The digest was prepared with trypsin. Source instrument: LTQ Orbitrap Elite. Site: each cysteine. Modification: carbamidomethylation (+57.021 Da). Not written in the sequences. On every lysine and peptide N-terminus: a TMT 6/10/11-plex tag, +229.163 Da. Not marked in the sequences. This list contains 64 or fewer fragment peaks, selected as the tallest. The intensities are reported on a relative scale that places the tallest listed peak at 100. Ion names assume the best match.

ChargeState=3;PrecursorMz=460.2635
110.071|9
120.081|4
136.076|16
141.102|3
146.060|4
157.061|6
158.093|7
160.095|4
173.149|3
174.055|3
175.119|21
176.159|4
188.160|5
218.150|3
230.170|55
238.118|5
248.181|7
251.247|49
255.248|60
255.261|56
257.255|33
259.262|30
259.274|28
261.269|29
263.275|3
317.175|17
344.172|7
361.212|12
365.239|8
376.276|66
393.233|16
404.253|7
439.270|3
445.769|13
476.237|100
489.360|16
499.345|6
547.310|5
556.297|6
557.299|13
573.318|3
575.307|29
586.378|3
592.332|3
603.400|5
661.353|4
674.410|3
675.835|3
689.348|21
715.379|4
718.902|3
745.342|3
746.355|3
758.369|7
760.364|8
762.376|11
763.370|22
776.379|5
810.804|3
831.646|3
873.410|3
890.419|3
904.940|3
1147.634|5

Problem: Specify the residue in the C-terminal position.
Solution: Lysine (K).

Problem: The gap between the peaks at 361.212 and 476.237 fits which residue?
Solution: The distance between the peaks is 115.025, which fits the residue mass of aspartate (D), 115.027.

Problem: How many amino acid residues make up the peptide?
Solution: Residues: 8.

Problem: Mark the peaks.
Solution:
- 230.170: cleaved tag
- 361.212: b1
- 376.276: y1
- 476.237: b2
- 489.360: y2
- 547.310: a3
- 557.299: b3-H2O
- 575.307: b3
- 586.378: y3-NH3
- 603.400: y3
- 661.353: a4
- 689.348: b4
- 758.369: b5-H2O
- 776.379: b5
- 890.419: b6

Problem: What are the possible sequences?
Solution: MDVNSNIK [99%]

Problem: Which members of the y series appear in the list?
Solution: y1, y2 and y3.

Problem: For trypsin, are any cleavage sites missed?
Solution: Zero missed sites.

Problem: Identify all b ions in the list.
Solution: b1, b2, b3, b4, b5 and b6.